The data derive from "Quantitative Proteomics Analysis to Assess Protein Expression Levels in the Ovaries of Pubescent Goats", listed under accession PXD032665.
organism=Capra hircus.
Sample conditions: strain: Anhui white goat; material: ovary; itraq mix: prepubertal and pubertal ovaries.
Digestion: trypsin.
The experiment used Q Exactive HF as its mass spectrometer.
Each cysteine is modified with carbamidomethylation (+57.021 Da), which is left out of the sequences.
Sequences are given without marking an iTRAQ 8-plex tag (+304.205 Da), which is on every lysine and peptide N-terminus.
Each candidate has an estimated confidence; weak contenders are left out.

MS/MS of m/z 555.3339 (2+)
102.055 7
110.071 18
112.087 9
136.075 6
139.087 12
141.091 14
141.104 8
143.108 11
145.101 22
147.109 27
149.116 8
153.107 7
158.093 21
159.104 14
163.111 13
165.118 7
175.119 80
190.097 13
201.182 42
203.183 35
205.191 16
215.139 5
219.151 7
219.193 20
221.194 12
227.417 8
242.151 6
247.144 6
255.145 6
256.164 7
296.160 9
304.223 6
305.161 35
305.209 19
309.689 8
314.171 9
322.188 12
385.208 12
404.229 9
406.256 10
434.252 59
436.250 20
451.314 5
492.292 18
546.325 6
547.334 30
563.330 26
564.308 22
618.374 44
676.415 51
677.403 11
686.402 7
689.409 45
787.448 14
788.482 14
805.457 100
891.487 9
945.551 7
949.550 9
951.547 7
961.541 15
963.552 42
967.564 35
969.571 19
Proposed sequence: EIAAVFR
Match probability: 0.99
Modified residues: only the fixed ones
Molecular formula: C44[13C]7H84N13[15N]O13
Mass error: -1.4 ppm
Backbone bonds with an ion: 6 of 6
Protein's organism: Capra hircus
Neutral mass: 1108.653 Da
Order not fixed by the main ion series: none
Matched peaks: 175.12 y1 +R, 322.19 y2 +F, 492.29 y4 +AV, 563.33 y5 +A, 676.42 y6 +I, 434.25 b1 +E, 547.33 b2 +I, 618.37 b3 +A, 689.41 b4 +A, 788.48 b5 +V, 158.09 y1-NH3, 305.16 y2-NH3, 404.23 y3-NH3, 406.26 a1, 546.33 p-H2O++, 242.15 int(AAV), 256.16 int(IAA), 102.06 imm. E, 112.09 imm. R-NH3